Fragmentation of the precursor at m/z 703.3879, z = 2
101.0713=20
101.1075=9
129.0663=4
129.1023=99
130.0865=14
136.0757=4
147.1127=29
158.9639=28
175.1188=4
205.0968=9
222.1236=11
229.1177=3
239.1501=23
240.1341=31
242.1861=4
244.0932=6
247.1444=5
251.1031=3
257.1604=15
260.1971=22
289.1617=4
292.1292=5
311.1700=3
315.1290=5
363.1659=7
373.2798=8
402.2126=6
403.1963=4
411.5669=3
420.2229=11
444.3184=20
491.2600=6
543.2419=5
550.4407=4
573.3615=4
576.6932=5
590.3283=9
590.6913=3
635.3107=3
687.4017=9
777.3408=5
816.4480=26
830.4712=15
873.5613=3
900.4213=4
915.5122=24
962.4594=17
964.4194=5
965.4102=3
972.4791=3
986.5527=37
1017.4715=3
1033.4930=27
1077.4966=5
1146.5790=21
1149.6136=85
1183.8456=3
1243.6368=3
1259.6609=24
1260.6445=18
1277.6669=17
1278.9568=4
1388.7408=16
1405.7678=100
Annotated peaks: y1 +K 147.11, y2 +L 260.20, y3 +L 373.28, y4 +A 444.32, y5 +E 573.36, y6 +N 687.40, y7 +E 816.45, y8 +V 915.51, y9 +A 986.55, y10 +Y 1149.61, y11 +Q 1277.67, b2 +KQ 257.16, b3 +Y 420.22, b4 +A 491.26, b5 +V 590.33, b8 +ENE 962.46, b9 +A 1033.49, b10 +L 1146.58, b11 +L 1259.66, y1-H2O 129.10, y1-NH3 130.09, y2-H2O 242.19, y11-NH3 1260.64, b2-H2O 239.15, b2-NH3 240.13, b3-H2O 402.21, b3-NH3 403.20, a1 101.11, p 1405.77, VE internal 229.12, EN internal 244.09, QY internal 292.13, NEA internal 315.13, QYA internal 363.17, immonium Q 101.07, immonium Y 136.08
Match: KQYAVENEALLK
Certainty: 0.99
Other contenders: none
Bonds covered: 11 of 11
From protein: DUF3198 domain-containing protein (NVIE_008690, A0A060HNF2)
Precursor neutral mass: 1404.761 Da
Order not shown by the fragments: none

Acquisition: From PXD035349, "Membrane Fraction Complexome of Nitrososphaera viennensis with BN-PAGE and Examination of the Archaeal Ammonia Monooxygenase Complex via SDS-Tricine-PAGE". Source species: Nitrososphaera viennensis EN76. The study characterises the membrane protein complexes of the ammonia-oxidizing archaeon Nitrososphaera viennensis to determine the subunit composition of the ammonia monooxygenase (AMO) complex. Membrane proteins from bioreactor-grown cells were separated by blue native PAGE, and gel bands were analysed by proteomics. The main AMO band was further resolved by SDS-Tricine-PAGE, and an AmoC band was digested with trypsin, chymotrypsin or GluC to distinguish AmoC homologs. Experimental condition: strain: EN76; material: membrane fraction; medium: freshwater medium with ammonium chloride and pyruvate; setting: continuous bioreactor culture; extract: n-dodecyl-beta-D-maltoside solubilised membrane proteins, gel bands. Proteolysis: trypsin. MS/MS acquired on Q Exactive HF. Processing: isotope clusters collapsed and converted to charge 1; other peaks left as measured.